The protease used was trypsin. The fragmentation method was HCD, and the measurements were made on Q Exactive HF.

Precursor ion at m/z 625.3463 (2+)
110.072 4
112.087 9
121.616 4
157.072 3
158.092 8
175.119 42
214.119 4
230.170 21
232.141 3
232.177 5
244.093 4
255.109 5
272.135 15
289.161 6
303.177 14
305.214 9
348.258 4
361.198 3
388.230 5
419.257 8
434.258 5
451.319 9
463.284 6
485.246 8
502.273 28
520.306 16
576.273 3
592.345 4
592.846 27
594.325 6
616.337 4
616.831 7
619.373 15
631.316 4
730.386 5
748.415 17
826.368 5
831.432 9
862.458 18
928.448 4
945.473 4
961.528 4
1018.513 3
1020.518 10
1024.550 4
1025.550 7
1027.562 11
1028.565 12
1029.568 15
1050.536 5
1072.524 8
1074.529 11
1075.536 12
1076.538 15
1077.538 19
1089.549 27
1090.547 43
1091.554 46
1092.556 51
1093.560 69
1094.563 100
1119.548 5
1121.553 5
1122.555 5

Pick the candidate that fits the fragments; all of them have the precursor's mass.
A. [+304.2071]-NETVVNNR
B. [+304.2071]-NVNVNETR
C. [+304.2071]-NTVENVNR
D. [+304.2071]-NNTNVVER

C ([+304.2071]-NTVENVNR).

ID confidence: very strong
Fragment ions: imm. R-17 112.087 | y1-17 158.092 | y1 175.119 | y2-17 272.135 | y2 289.161 | cleaved tag 305.214 | y3 388.230 | b1 419.257 | y4-17 485.246 | y4 502.273 | b2 520.306 | parent-18(2+) 616.337 | parent-17(2+) 616.831 | b3 619.373 | y5 631.316 | y6 730.386 | b4 748.415 | y7 831.432 | b5 862.458 | b6 961.528